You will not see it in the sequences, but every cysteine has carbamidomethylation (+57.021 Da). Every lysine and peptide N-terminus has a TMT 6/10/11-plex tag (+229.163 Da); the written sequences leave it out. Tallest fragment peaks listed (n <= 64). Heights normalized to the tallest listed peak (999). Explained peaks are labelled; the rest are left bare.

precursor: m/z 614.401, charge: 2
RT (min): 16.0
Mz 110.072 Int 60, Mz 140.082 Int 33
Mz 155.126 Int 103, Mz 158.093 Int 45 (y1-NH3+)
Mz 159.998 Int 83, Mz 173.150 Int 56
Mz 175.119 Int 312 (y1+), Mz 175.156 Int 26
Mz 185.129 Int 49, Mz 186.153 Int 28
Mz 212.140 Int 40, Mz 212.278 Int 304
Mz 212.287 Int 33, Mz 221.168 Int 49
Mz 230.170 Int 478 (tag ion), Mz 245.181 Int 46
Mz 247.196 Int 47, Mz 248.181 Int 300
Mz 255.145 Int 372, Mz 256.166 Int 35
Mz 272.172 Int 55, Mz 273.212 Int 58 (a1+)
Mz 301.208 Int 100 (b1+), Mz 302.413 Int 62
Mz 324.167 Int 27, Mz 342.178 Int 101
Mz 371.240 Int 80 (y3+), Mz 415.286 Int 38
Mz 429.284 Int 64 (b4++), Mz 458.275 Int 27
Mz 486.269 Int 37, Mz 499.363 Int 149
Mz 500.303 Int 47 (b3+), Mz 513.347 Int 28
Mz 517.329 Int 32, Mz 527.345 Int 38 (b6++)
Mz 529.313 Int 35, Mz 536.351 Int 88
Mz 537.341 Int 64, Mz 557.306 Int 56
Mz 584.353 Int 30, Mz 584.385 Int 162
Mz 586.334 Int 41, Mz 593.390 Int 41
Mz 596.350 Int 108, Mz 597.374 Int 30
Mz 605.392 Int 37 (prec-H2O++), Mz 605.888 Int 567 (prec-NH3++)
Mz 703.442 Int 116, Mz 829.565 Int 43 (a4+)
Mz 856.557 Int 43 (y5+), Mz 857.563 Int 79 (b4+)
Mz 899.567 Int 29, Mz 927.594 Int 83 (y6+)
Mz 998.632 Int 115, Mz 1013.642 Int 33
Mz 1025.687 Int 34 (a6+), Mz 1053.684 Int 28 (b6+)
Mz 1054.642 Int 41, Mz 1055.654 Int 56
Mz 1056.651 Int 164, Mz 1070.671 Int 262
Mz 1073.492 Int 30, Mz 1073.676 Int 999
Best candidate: AAQKPVR, high, 98%
Elemental formula: C49[13C]8H100N14[15N]2O13
Share of listed intensity explained: 31%
Bonds covered: 5 of 6
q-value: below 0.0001
From protein: Large ribosomal subunit protein uL24 (rplX, Q31L18)
Protein positions: 2-8
Order not shown by the fragments: P5-V6

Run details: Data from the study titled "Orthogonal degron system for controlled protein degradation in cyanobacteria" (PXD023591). Derived from Synechococcus elongatus PCC 7942 = FACHB-805. The sample: strain: PCC 7942; method: TMT labelling, nanoLC-MS/MS Q Exactive HF-X, HCD DDA; mixed conditions: uninduced, 2 h induced, 4 h induced degron system (3 replicates each). The peptides result from digestion with trypsin.